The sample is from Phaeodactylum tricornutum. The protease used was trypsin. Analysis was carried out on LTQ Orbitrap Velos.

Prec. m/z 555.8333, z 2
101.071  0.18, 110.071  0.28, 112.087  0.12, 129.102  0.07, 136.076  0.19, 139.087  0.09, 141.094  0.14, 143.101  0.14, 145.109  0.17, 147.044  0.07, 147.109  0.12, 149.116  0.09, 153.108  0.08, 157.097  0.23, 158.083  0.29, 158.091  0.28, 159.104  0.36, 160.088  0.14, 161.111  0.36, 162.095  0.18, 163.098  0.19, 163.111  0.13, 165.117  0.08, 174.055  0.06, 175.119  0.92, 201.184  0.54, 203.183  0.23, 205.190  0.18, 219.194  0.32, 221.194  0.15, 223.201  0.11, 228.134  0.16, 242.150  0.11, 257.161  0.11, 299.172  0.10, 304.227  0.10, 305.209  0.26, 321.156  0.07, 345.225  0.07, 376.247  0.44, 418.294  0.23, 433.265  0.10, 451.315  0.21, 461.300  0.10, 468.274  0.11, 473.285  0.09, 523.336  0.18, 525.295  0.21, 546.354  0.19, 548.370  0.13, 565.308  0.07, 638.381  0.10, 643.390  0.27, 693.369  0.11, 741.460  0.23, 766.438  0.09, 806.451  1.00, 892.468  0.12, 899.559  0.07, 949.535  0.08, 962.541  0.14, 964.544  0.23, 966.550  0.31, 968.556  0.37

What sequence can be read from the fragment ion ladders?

The uncharged mass of the precursor at m/z 555.8333 (2+) is 1109.652 Da.

y series, C-terminal end first, starting from the mass of water plus a proton (19.018):
y1 175.119: +156.101 = R
y3 345.225: +170.106 = a gap (could be A + V, or G + L/I, in either order)
y4 473.285: +128.060 = Q
y6 643.390: +170.105 = a gap (could be A + V, or G + L/I, in either order)
Step from the final y ion to the whole peptide (MH+): 467.27 = Y with the terminal +304.21

We read the b series from the N-terminus, starting from a proton (1.007):
b1 468.274: +467.267 = Y with the terminal +304.21
b2 525.295: +57.021 = G
b3 638.381: +113.086 = L/I
b4 766.438: +128.057 = Q
Subtract the last b ion from the whole peptide (MH+, less water): 326.21 = an unresolved gap

Combined: (itraq8)-YGLQ[gap 170.106]R. These steps give only the mass of each gap. I and L are not distinguished.

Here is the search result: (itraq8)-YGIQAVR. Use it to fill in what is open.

170.106 = AV (calculated 170.106)
Total: 1109.650 Da calculated, 1109.652 Da from the precursor.

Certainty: firm, 98%
Peak labels:
101.071: immonium Q
112.087: immonium R-NH3
136.076: immonium Y
158.091: y1-NH3
175.119: y1
257.161: y2-NH3
345.225: y3
468.274: b1
473.285: y4
525.295: b2
638.381: b3
643.390: y6
766.438: b4